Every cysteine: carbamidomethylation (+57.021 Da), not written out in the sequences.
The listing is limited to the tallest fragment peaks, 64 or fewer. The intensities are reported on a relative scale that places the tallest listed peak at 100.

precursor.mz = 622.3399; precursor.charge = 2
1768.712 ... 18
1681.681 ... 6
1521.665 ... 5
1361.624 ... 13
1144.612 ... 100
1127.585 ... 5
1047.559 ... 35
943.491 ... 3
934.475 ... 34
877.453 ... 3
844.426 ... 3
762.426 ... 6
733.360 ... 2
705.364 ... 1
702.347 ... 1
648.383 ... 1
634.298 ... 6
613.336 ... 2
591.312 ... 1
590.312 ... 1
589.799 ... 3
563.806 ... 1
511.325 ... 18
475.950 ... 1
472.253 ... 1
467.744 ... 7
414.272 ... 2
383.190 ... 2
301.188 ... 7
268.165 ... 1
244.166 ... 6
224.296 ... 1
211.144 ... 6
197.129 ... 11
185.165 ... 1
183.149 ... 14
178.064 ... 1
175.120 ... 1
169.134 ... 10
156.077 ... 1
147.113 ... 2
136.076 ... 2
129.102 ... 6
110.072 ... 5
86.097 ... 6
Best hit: VPLGDNHPLGPK (90%)
Chemical formula: C56H90N16O16
Monoisotopic mass: 1242.6721 Da
Error: -5.5 ppm
Intensity explained: 82%
Backbone bonds with an ion: 11 of 11
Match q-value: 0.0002
Source protein: guanosine-diphosphatase (SMACR_02571, A0A8S8ZS18)
Taxon: Sordaria macrospora
Observed mass: 1242.665 Da
Annotation: 86.097 -> imm. L/I; 110.072 -> imm. H; 129.102 -> y1-18; 147.113 -> y1; 169.134 -> a2; 183.149 -> PL-28 internal; 197.129 -> b2; 211.144 -> PL internal; 244.166 -> y2; 268.165 -> PLG internal; 301.188 -> y3; 383.190 -> PLGD internal; 414.272 -> y4; 467.744 -> y9^2+; 472.253 -> b9^2+; 511.325 -> y5; 563.806 -> y11-18^2+; 613.336 -> prec-18^2+; 634.298 -> PLGDNH internal; 648.383 -> y6; 705.364 -> a7; 733.360 -> b7; 762.426 -> y7; 877.453 -> y8; 934.475 -> y9; 1047.559 -> y10; 1127.585 -> y11-17; 1144.612 -> y11

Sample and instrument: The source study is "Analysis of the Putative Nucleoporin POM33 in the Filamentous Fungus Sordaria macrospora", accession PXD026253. organism=Sordaria macrospora. The protease used was trypsin. Instrument: Q Exactive HF. Processing: isotope clusters collapsed and converted to charge 1; other peaks left as measured.